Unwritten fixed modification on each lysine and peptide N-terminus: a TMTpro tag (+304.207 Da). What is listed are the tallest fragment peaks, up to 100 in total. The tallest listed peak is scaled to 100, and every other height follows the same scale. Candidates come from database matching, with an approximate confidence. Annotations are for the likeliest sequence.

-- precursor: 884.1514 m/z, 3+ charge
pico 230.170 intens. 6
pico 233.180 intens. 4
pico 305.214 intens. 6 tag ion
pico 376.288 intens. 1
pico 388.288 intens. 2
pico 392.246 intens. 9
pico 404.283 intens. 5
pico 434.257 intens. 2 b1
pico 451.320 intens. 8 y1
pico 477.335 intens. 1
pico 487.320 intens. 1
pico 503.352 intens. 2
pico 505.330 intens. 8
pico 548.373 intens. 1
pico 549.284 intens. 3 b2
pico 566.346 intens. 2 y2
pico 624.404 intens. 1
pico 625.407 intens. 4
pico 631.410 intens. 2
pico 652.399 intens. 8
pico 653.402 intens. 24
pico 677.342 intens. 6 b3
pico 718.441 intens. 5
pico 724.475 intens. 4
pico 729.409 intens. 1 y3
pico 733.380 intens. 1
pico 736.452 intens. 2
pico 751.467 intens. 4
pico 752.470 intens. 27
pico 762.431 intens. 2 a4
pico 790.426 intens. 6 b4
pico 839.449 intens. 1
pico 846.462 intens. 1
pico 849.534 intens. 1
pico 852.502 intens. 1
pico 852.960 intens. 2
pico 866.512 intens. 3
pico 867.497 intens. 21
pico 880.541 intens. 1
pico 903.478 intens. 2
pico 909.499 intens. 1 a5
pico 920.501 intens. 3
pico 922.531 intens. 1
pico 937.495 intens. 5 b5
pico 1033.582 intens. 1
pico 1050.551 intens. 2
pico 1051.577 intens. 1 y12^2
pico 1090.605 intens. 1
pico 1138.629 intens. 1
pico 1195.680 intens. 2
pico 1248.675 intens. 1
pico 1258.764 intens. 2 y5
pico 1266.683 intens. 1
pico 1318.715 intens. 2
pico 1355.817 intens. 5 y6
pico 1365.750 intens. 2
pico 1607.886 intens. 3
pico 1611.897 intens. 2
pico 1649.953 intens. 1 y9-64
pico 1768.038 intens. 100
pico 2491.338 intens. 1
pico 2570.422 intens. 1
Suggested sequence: EDQIFPM[Oxidation]NPPKYDK
Chance of being right: 0.90
Could also be: none found
Molecular formula: C102[13C]21H191N21[15N]6O34S | Monoisotopic mass: 2649.4294 Da | Share of listed intensity explained: 16% | Bond coverage: 10 of 13 | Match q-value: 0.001 | Protein's organism: Mus musculus

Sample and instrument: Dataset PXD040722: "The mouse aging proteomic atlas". Derived from Mus musculus. The proteins were cleaved with trypsin. Run on Orbitrap Fusion Lumos.